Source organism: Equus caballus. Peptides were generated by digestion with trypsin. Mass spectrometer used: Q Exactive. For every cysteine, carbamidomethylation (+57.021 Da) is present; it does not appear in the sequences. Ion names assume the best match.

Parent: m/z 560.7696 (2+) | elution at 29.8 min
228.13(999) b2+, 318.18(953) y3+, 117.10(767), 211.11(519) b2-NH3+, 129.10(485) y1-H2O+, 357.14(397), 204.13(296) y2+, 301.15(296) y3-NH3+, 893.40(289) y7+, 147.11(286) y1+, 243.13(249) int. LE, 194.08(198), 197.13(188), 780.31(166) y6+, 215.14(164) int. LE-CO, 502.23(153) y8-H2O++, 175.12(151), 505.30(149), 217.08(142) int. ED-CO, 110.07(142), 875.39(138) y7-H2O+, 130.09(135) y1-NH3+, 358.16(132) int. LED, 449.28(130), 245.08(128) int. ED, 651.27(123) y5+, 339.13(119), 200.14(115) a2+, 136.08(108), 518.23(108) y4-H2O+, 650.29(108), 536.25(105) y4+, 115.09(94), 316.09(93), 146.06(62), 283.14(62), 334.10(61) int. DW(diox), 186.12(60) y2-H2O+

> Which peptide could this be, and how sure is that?
VQLEDW(diox)NGK
Assignment confidence: fairly high, 90%

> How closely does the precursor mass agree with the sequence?
The error is +4.5 ppm relative to the theoretical m/z of 560.7671.

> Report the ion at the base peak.
The identity of the m/z 228.13 peak is b2+: the first 2 residues (VQ), charge 1+.

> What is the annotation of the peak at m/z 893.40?
For m/z 893.40, the assignment is y7+: the last 7 residues (LEDWNGK), charge 1+.